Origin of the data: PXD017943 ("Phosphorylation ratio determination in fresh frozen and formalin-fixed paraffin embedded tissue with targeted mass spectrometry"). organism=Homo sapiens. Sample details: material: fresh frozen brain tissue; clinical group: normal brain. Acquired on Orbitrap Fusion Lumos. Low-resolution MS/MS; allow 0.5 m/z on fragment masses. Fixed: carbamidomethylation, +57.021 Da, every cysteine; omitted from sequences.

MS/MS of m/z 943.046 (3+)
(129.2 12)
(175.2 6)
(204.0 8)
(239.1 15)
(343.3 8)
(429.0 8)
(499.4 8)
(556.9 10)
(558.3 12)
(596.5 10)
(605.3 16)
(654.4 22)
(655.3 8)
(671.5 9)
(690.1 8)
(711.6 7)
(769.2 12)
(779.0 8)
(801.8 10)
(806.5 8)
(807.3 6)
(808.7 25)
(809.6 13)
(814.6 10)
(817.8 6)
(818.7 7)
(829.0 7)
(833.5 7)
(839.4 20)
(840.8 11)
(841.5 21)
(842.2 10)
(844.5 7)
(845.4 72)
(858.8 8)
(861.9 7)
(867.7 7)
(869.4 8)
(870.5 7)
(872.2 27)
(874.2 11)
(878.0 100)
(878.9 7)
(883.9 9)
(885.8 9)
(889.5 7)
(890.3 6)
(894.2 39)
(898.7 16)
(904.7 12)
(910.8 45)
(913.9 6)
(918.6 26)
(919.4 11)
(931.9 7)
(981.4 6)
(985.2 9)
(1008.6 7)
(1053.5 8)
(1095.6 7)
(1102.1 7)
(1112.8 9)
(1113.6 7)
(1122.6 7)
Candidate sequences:
1) KANDES[Phospho]NEHSDVIDS[Phospho]QELSKVS[Phospho]R [55%]
2) KANDES[Phospho]NEHSDVIDS[Phospho]QELS[Phospho]KVSR [20%]
3) KANDESNEHS[Phospho]DVIDS[Phospho]QELSKVS[Phospho]R [10%]
These differ only in where the modification sits.
Peak annotations under the best match:
| m/z | ion |
|---|---|
| 175.2 | y1 |
| 343.3 | y3-H3PO4 |
| 558.3 | b5 or y5-H3PO4 |
| 605.3 | b11-H3PO4++ |
| 654.4 | b11++ |
| 671.5 | y6-H3PO4 |
| 817.8 | b14++ |
| 818.7 | y13++ |
| 839.4 | b7 |
| 861.9 | y14++ |
| 898.7 | y7 |
| 910.8 | precursor-H3PO4+++ |
| 981.4 | b17-H3PO4++ |
| 1008.6 | y8-H2O |
| 1095.6 | y9-H3PO4 |